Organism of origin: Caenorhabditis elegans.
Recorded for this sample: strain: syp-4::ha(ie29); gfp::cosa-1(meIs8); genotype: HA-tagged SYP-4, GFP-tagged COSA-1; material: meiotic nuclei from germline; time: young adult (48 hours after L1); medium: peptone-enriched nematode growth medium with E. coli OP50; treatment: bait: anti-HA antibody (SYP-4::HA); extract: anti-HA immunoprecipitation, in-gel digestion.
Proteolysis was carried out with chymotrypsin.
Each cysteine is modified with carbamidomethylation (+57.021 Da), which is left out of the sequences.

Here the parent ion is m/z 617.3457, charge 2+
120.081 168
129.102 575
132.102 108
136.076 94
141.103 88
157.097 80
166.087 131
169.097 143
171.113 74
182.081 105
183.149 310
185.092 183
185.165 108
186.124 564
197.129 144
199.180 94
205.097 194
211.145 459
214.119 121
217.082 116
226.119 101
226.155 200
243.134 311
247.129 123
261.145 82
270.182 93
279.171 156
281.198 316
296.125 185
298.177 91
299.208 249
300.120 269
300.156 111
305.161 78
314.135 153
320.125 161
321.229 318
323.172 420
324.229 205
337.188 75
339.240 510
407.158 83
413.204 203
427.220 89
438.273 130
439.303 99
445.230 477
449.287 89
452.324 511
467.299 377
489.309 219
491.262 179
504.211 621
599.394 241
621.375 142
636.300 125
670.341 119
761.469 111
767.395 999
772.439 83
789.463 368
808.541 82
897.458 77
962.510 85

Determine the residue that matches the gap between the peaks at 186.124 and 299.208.
Observed 113.084, residue mass 113.084, matched to leucine or isoleucine (L/I).

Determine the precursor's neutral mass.
Subtract 1.00728 from the m/z and multiply the result by 2: 1232.677 Da.

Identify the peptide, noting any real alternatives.
GKLPAPPQPSEL (very high)

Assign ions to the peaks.
mz,ion
132.102,y(1)
261.145,y(2)
445.230,y(4)
670.341,y(6)
767.395,y(7)
186.124,b(2)
299.208,b(3)
467.299,b(5)
789.463,b(8)
243.134,y(2)-H2O
427.220,y(4)-H2O
169.097,b(2)-NH3
281.198,b(3)-H2O
449.287,b(5)-H2O
772.439,b(8)-NH3
439.303,a(5)
761.469,a(8)
296.125,PSE-H2O internal
314.135,PSE internal
323.172,PPQ internal
339.240,KLP internal
491.262,PAPPQ internal
636.300,PPQPSE internal